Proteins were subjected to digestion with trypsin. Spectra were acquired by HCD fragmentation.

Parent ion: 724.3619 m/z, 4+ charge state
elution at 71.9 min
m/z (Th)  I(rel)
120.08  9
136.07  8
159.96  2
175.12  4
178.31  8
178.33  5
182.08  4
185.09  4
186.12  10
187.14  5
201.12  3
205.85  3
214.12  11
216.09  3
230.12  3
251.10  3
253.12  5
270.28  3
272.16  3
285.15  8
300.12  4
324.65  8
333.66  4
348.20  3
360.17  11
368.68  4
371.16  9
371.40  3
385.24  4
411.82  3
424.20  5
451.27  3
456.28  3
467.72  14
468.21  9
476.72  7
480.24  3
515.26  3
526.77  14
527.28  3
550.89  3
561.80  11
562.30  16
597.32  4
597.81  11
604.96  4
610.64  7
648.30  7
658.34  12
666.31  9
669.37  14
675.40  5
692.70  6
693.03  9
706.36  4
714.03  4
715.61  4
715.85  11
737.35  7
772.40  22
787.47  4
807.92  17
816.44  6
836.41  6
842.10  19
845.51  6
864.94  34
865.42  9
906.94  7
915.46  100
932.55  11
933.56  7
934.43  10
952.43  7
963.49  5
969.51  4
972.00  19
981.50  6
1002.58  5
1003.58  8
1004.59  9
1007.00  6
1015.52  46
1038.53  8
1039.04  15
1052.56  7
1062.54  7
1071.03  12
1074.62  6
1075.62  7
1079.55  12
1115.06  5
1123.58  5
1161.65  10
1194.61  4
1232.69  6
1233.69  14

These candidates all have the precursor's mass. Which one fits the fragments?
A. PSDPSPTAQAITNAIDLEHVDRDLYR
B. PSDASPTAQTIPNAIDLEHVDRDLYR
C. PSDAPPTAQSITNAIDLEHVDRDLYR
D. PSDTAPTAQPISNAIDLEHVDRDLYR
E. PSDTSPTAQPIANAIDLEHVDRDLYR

Result: C, PSDAPPTAQSITNAIDLEHVDRDLYR. Matching b and y ions: 14 for A, 12 for B, 22 for C, 11 for D and 10 for E.

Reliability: very high, 99%
Fragment annotation: y1 +R = 175.12; y3 +LY = 451.27; y10++ = 658.34; y11++ +D = 715.85; y12++ +I = 772.40; y12+++ = 515.26; y13++ +A = 807.92; y14++ +N = 864.94; y15++ +T = 915.46; y15+++ = 610.64; y16++ +I = 972.00; y17++ +S = 1015.52; y18++ +Q = 1079.55; y19++ +A = 1115.06; y22+++ +PPT = 842.10; b2 +PS = 185.09; b3 +D = 300.12; b4 +A = 371.16; b5 +P = 468.21; b7 +PT = 666.31; b8 +A = 737.35; b10 +QS = 952.43; y15-NH3++ = 906.94; y16-NH3++ = 963.49; y17-NH3++ = 1007.00; y18-NH3++ = 1071.03; b7-H2O = 648.30; b10-H2O = 934.43; internal-SI = 201.12; Imm-Y = 136.07